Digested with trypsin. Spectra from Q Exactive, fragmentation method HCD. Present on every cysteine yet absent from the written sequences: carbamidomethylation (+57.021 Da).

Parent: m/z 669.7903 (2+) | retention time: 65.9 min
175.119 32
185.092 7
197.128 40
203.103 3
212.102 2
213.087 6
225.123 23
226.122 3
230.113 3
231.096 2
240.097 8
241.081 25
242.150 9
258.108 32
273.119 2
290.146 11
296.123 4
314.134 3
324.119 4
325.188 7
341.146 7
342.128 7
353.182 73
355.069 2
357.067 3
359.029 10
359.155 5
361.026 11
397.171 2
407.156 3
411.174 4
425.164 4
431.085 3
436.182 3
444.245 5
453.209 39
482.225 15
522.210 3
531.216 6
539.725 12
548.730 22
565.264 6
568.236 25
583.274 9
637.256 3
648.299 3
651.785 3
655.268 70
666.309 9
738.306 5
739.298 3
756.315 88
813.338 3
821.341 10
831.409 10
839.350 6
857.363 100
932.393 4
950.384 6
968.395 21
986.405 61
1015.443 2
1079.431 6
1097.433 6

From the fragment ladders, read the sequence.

Precursor m/z = 669.7903, charge = 2+, neutral mass = 1337.566 Da.

y ladder, starting at 19.018 for water plus a proton, read from the C-terminus:
y1 175.119: +156.101 = R
y2 290.146: +115.027 = D
y3 453.209: +163.063 = Y
y4 568.236: +115.027 = D
y5 655.268: +87.032 = S
y6 756.315: +101.047 = T
y7 857.363: +101.048 = T
y8 986.405: +129.042 = E
Subtract the last y ion from the whole peptide (MH+): 352.17 = residues left unassigned

b series from the N-terminal end, starting value H+ (1.007):
b? 225.123: +224.116 = residues left unassigned
b? 353.182: +128.059 = Q
b? 482.225: +129.043 = E
b? 583.274: +101.049 = T

Partial sequence: (224.116 Da)QETTSDYDR.

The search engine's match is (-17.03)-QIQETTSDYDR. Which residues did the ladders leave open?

The gap of 224.116 is (-17.03)-QI, calculated 224.116.
Its calculated mass is 1337.574 Da, and the precursor gives 1337.566.

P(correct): 0.90
Peak assignments: 175.12 y1; 290.15 y2; 453.21 y3; 568.24 y4; 655.27 y5; 756.32 y6; 857.36 y7; 986.41 y8; 225.12 b2; 353.18 b3; 482.23 b4; 583.27 b5; 273.12 y2-NH3; 436.18 y3-NH3; 637.26 y5-H2O; 738.31 y6-H2O; 839.35 y7-H2O; 968.40 y8-H2O; 1097.43 y9-NH3; 548.73 y9-H2O(2+); 565.26 b5-H2O; 666.31 b6-H2O; 197.13 a2; 325.19 a3; 185.09 int(TT-H2O); 203.10 int(TT); 213.09 int(ET-H2O); 230.11 int(QE-CO); 231.10 int(ET); 240.10 int(QE-H2O); 242.15 int(IQ); 258.11 int(QE); 341.15 int(QET-H2O); 359.16 int(QET)